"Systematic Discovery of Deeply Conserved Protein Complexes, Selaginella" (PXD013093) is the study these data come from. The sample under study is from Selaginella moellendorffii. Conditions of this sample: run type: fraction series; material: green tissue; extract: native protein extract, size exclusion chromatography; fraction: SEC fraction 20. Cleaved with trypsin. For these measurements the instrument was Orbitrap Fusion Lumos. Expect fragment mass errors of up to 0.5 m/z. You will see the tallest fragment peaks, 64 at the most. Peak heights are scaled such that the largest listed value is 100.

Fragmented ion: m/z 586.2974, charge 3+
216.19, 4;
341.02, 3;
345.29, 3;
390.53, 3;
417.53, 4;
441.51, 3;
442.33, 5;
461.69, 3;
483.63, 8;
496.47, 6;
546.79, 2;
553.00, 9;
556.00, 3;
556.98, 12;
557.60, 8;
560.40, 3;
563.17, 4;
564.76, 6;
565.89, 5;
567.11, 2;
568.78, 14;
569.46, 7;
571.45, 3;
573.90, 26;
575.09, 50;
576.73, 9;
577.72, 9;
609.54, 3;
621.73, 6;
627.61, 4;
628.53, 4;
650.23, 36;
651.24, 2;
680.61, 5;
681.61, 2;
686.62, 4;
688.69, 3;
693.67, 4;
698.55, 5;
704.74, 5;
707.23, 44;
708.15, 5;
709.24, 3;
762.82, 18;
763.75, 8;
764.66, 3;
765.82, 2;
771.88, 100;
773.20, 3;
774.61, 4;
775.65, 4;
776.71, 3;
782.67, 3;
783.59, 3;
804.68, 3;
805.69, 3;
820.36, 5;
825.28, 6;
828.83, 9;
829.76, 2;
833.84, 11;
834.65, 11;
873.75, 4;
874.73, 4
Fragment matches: y9(2+) (556.98), y11(2+) (650.23), y12(2+) (707.23), y13(2+) (771.88), y14(2+) (828.83), y14(3+) (553.00), b2 (216.19), b3 (345.29), b10(2+) (575.09), y13-H2O(2+) or y13-NH3(2+) (762.82)
Leading candidate: TNENGEFWVAIHALR (confidence 0.99)
Monoisotopic mass: 1755.8693 Da
Intensity explained: 51%
Bond coverage: 6 of 14
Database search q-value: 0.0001